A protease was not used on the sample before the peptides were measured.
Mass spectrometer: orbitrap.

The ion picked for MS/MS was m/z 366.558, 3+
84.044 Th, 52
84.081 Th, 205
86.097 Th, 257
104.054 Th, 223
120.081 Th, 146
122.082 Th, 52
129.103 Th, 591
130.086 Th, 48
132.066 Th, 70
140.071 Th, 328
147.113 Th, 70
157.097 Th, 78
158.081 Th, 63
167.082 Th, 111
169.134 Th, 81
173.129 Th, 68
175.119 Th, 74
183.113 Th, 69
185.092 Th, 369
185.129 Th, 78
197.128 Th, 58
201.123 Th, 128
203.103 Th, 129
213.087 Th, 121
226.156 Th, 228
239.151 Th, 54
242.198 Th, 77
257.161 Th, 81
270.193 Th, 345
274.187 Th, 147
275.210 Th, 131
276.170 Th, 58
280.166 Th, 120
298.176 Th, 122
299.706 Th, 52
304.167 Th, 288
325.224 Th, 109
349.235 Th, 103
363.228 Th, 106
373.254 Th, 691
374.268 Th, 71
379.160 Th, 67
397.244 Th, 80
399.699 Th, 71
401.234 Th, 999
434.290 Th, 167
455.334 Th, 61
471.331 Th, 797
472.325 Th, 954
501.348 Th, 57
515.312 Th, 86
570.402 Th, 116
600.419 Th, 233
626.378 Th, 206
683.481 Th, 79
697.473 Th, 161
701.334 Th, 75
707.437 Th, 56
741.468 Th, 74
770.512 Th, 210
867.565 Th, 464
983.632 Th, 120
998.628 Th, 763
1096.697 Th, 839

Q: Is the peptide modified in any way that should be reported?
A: No.

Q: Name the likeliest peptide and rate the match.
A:
#1 ETPSLVPVKK [secure, 99%]

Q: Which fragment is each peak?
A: 84.044 (immonium E-H2O), 84.081 (immonium K-NH3), 86.097 (immonium L/I), 129.103 (y1-H2O), 130.086 (y1-NH3), 147.113 (y1), 203.103 (a2), 213.087 (b2-H2O), 275.210 (y2), 434.290 (y8++), 471.331 (y4), 570.402 (y5), 683.481 (y6), 770.512 (y7), 867.565 (y8)
Looks chimeric with: RLMPKVVRV [z=3] - 270.193 (b2), 274.187 (y2), 373.254 (y3), 401.234 (b3), 472.325 (y4), 600.419 (y5), 626.378 (b5), 697.473 (y6)